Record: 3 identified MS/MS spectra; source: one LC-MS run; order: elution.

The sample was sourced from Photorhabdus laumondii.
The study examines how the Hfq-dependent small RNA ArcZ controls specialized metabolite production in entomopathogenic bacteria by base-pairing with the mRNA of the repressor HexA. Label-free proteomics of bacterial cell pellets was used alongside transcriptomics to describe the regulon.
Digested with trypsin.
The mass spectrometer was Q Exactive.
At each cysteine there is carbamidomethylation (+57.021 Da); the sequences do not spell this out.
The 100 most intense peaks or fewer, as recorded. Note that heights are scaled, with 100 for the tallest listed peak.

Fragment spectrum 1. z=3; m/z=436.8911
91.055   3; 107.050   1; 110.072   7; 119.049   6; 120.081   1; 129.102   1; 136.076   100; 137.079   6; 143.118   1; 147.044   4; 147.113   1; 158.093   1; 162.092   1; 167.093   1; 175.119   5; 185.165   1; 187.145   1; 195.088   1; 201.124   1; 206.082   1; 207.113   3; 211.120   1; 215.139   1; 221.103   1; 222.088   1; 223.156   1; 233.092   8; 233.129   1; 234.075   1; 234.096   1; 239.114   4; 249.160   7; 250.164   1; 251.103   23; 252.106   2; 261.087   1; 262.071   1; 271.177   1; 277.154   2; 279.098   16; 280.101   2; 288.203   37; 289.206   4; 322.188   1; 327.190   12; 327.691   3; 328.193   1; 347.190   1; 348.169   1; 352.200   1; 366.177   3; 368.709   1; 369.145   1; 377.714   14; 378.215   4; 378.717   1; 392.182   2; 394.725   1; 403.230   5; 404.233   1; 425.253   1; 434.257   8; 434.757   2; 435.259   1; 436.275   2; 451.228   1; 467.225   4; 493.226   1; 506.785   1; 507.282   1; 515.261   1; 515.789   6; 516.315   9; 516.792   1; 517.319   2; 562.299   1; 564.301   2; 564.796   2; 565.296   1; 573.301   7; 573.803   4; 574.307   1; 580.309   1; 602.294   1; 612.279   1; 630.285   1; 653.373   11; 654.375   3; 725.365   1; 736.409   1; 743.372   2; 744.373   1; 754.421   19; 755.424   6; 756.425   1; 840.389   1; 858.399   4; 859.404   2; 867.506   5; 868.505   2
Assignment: YDYLTHIDLR
Est. probability: 0.99
Explained peaks: 110.072 (immonium H), 136.076 (immonium Y), 137.079 (immonium Y isotope), 158.093 (y1-NH3), 175.119 (y1), 187.145 (internal LT-CO), 211.120 (internal TH-CO), 215.139 (internal LT), 221.103 (internal TH-H2O), 239.114 (internal TH), 249.160 (internal YL-CO), 250.164 (internal YL-CO isotope), 251.103 (a2), 252.106 (a2 isotope), 261.087 (b2-H2O), 271.177 (y2-NH3), 277.154 (internal YL), 279.098 (b2), 280.101 (b2 isotope), 288.203 (y2), 289.206 (y2 isotope), 327.190 (y5 2+), 327.691 (y5 2+ isotope), 328.193 (y5 2+ 2nd isotope), 352.200 (internal LTH), 366.177 (internal HID), 368.709 (y6-H2O 2+), 377.714 (y6 2+), 378.215 (y6 2+ isotope), 378.717 (y6 2+ 2nd isotope), 392.182 (internal DYL), 403.230 (y3), 404.233 (y3 isotope), 425.253 (y7-H2O 2+), 434.257 (y7 2+), 434.757 (y7 2+ isotope), 435.259 (y7 2+ 2nd isotope), 467.225 (internal THID), 493.226 (internal DYLT), 506.785 (y8-H2O 2+), 507.282 (y8-H2O 2+ isotope), 515.261 (internal YLTH), 515.789 (y8 2+), 516.315 (y4), 517.319 (y4 isotope), 564.301 (y9-H2O 2+), 564.796 (y9-H2O 2+ isotope), 565.296 (y9-H2O 2+ 2nd isotope), 573.301 (y9 2+), 573.803 (y9 2+ isotope), 574.307 (y9 2+ 2nd isotope), 653.373 (y5), 654.375 (y5 isotope), 736.409 (y6-H2O), 754.421 (y6), 755.424 (y6 isotope), 756.425 (y6 2nd isotope), 867.506 (y7), 868.505 (y7 isotope)

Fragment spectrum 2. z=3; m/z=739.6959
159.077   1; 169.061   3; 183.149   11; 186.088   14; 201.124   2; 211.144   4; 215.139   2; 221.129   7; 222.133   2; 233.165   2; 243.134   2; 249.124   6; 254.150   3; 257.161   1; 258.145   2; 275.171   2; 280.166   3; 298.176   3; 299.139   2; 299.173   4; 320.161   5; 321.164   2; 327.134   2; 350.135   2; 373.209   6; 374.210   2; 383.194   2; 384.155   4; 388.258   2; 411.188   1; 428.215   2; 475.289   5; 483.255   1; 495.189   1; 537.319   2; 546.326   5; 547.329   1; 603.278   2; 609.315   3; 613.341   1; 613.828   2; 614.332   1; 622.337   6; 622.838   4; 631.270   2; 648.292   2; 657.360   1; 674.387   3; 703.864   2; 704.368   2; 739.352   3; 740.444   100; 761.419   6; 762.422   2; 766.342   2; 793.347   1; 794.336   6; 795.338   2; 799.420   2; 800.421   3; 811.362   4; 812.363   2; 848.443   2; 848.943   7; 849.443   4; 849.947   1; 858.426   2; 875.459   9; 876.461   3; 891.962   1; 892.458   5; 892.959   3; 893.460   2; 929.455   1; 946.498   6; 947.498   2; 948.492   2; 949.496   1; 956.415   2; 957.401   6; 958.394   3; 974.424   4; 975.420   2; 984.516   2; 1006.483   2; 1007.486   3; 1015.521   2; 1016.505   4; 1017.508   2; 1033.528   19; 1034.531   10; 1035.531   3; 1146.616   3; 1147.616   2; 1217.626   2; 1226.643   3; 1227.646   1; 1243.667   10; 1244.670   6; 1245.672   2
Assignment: ANLEGYYYPISANSQASLQK
Est. probability: 0.90
Explained peaks: 159.077 (internal SA), 169.061 (b2-NH3), 183.149 (internal PI-CO), 186.088 (b2), 201.124 (internal IS), 211.144 (internal PI), 215.139 (internal LE-CO), 243.134 (internal LE), 257.161 (y2-H2O), 258.145 (y2-NH3), 275.171 (y2), 280.166 (internal PIS-H2O), 298.176 (internal PIS), 299.139 (internal YY-CO), 299.173 (b3), 327.134 (internal YY), 350.135 (internal EGY), 374.210 (internal YPI), 384.155 (internal GYY), 388.258 (y3), 411.188 (b4-NH3), 428.215 (b4), 475.289 (y4), 483.255 (internal PISAN), 546.326 (y5), 547.329 (y5 isotope), 613.828 (y12-NH3 2+), 614.332 (y12-NH3 2+ isotope), 622.337 (y12 2+), 622.838 (y12 2+ isotope), 631.270 (b6-NH3), 648.292 (b6), 657.360 (y6-NH3), 674.387 (y6), 703.864 (y13 2+), 704.368 (y13 2+ isotope), 761.419 (y7), 762.422 (y7 isotope), 793.347 (b7-H2O), 794.336 (b7-NH3), 795.338 (b7-NH3 isotope), 811.362 (b7), 812.363 (b7 isotope), 858.426 (y8-NH3), 875.459 (y8), 876.461 (y8 isotope), 946.498 (y9), 947.498 (y9 isotope), 948.492 (y9 2nd isotope), 949.496 (y9 3rd isotope), 956.415 (b8-H2O), 957.401 (b8-NH3), 958.394 (b8-NH3 isotope), 974.424 (b8), 975.420 (b8 isotope), 1015.521 (y10-H2O), 1016.505 (y18 2+), 1033.528 (y10), 1034.531 (y10 isotope), 1035.531 (y10 2nd isotope), 1146.616 (y11), 1147.616 (y11 isotope), 1226.643 (y12-NH3), 1227.646 (y12-NH3 isotope), 1243.667 (y12), 1244.670 (y12 isotope), 1245.672 (y12 2nd isotope)

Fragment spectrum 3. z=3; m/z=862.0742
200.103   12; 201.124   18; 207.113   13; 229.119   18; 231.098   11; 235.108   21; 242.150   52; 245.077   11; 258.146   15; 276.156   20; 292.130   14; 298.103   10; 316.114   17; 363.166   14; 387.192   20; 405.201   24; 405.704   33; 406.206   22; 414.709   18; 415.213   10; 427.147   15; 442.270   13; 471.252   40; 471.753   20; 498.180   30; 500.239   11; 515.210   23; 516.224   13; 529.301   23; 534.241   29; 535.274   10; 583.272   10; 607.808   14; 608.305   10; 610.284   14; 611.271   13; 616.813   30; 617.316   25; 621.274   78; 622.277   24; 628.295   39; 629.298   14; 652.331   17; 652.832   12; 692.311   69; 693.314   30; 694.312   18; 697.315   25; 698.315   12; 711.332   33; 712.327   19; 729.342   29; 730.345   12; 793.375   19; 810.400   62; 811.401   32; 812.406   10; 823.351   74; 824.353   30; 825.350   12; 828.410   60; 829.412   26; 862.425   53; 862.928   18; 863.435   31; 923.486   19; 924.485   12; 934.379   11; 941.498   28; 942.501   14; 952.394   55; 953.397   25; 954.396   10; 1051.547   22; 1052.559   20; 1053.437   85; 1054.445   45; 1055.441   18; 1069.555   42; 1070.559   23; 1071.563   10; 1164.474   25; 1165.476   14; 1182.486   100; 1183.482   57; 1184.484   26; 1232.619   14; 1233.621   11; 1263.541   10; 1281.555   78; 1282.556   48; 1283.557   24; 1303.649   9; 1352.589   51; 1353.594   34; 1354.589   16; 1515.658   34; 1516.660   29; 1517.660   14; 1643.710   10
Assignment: QADEAITVLQYAVETEMASEEEK
Est. probability: 0.99
Explained peaks: 200.103 (b2), 201.124 (internal TV), 207.113 (internal YA-CO), 229.119 (internal VE), 231.098 (internal ET), 235.108 (internal YA), 242.150 (internal LQ), 245.077 (internal DE), 258.146 (y2-H2O), 276.156 (y2), 292.130 (internal QY), 298.103 (b3-NH3), 316.114 (internal ADE), 363.166 (internal QYA), 387.192 (y3-H2O), 405.201 (y3), 415.213 (internal EAIT), 427.147 (b4-NH3), 442.270 (internal TVLQ), 498.180 (b5-NH3), 515.210 (b5), 516.224 (y4-H2O), 534.241 (y4), 610.284 (b6-H2O), 611.271 (b6-NH3), 621.274 (y5), 622.277 (y5 isotope), 628.295 (b6), 629.298 (b6 isotope), 692.311 (y6), 693.314 (y6 isotope), 694.312 (y6 2nd isotope), 711.332 (b7-H2O), 712.327 (b7-H2O isotope), 729.342 (b7), 730.345 (b7 isotope), 810.400 (b8-H2O), 811.401 (b8-H2O isotope), 812.406 (b8-H2O 2nd isotope), 823.351 (y7), 824.353 (y7 isotope), 825.350 (y7 2nd isotope), 828.410 (b8), 829.412 (b8 isotope), 923.486 (b9-H2O), 924.485 (b9-H2O isotope), 934.379 (y8-H2O), 941.498 (b9), 942.501 (b9 isotope), 952.394 (y8), 953.397 (y8 isotope), 954.396 (y8 2nd isotope), 1051.547 (b10-H2O), 1052.559 (b10-H2O isotope), 1053.437 (y9), 1054.445 (y9 isotope), 1055.441 (y9 2nd isotope), 1069.555 (b10), 1070.559 (b10 isotope), 1071.563 (b10 2nd isotope), 1164.474 (y10-H2O), 1165.476 (y10-H2O isotope), 1182.486 (y10), 1183.482 (y10 isotope), 1184.484 (y10 2nd isotope), 1232.619 (b11), 1233.621 (b11 isotope), 1263.541 (y11-H2O), 1281.555 (y11), 1282.556 (y11 isotope), 1283.557 (y11 2nd isotope), 1303.649 (b12), 1352.589 (y12), 1353.594 (y12 isotope), 1354.589 (y12 2nd isotope), 1515.658 (y13), 1516.660 (y13 isotope), 1517.660 (y13 2nd isotope), 1643.710 (y14)